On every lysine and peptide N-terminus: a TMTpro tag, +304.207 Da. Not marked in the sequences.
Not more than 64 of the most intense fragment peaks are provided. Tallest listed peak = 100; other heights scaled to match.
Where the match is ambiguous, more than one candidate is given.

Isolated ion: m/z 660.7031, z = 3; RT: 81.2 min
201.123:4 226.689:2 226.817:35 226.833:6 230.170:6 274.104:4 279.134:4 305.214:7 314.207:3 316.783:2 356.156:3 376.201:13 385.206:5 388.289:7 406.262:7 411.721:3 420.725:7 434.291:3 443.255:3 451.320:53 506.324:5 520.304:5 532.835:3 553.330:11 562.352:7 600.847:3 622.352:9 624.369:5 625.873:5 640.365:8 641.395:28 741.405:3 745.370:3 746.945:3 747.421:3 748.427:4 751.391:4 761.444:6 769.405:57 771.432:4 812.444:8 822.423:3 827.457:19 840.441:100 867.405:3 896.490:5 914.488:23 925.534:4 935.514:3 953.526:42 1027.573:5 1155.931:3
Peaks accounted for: y1 +K 451.320, y2 +W(+3.99) 641.395, y4 +GE 827.457, y5 +S 914.488, y6 +I 1027.573, b1 +T 406.262, b2 +F 553.330, b3 +S 640.365, b4 +E 769.405, b5 +A 840.441, b6 +I 953.526, y1-NH3 434.291, y2-NH3 624.369, b3-H2O 622.352, b4-H2O 751.391, b6-H2O 935.514, a4 741.405, a5 812.444, a6 925.534, int. IS 201.123, int. SGE 274.104, int. IIS 314.207, tag ion 305.214
Putative peptide: TFSEAIISGEW(+3.99)K
Confidence in the match: probable
Formula: C78[13C]14H144N16[15N]4O27 | Mass error: +0.7 ppm | Measured neutral mass: 1979.087 Da | Residues the ladder does not order: G9-E10

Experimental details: The sample was digested using trypsin. Measurements were performed with Orbitrap Fusion Lumos as the instrument.